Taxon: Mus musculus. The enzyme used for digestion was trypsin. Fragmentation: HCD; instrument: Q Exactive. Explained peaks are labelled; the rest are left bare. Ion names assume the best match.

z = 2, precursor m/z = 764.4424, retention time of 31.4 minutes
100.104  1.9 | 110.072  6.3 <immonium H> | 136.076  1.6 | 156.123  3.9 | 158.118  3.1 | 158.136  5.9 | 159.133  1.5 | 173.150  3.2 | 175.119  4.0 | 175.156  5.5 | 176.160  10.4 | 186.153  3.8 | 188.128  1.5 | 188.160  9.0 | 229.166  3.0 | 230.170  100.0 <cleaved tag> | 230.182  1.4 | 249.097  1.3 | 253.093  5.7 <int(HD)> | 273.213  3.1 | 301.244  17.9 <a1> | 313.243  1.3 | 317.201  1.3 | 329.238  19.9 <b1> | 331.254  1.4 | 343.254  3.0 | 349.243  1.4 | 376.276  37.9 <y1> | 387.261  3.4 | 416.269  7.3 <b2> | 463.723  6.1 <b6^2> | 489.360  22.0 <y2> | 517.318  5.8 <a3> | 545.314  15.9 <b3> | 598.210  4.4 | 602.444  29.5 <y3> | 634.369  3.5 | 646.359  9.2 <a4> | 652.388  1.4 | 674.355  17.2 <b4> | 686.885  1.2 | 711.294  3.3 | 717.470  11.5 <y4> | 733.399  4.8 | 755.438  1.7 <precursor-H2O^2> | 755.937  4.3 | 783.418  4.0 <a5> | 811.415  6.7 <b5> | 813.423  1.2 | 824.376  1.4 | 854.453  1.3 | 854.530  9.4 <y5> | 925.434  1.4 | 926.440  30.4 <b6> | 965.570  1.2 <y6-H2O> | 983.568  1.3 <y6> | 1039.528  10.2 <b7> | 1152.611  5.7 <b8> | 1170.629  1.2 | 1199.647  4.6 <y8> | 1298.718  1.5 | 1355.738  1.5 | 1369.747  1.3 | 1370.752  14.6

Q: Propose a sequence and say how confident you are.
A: {"(+229.16)-VSEEHDILK(+229.16)": 0.99}

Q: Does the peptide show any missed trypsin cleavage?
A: No, none.

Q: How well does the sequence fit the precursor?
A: Referenced to the computed m/z of 764.4428, the error is -0.5 ppm.

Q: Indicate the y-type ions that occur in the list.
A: y1, y2, y3, y4, y5, y6 and y8.